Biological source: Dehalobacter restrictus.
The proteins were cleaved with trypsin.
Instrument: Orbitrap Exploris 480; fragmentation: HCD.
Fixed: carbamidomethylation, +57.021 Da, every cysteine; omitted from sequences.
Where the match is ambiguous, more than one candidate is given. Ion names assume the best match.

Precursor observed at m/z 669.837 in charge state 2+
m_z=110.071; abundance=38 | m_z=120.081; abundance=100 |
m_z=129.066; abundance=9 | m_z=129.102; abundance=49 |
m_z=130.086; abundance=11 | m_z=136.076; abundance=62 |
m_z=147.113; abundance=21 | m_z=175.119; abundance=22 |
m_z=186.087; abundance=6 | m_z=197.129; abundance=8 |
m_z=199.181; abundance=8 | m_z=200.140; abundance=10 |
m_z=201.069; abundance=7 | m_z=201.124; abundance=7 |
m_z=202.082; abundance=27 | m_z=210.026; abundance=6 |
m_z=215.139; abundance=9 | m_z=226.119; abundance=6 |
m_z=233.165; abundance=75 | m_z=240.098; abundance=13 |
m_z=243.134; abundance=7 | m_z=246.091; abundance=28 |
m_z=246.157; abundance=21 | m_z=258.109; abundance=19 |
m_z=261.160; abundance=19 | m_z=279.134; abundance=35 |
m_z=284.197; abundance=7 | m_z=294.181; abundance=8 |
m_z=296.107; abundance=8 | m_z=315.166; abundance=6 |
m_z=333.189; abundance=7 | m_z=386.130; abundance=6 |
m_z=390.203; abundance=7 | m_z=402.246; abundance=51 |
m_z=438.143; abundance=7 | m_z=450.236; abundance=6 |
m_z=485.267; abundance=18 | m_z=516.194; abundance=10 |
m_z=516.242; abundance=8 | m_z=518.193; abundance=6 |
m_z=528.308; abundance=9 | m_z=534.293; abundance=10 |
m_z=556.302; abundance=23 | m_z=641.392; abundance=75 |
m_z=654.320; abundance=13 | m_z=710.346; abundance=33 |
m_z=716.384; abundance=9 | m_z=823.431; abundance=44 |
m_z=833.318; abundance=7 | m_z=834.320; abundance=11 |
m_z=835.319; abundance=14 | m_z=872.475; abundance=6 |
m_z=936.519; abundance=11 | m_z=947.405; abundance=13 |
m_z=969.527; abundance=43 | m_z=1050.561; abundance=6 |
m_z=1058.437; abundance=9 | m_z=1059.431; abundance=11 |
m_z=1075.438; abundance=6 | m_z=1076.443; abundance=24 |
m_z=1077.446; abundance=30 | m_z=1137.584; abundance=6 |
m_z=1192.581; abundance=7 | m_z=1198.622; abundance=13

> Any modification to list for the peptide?
Nope.

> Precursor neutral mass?
The neutral mass is 1337.659 Da, from (m/z − 1.00728) × 2.

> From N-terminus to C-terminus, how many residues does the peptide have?
12 residues in total.

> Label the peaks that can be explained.
136.076 imm(Y), 175.119 y1+, 202.082 b2+, 246.157 y2+, 315.166 internal-SNI, 386.130 b4-NH3+, 516.242 b5+, 710.346 y6+, 823.431 y7+, 936.519 y8+, 1050.561 y9+, 1137.584 y10+

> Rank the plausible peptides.
SNSNIISYVDAR (0.99)

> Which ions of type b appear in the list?
b2 and b5.

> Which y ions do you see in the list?
y1, y2, y6, y7, y8, y9 and y10.

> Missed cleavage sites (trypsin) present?
No missed cleavages.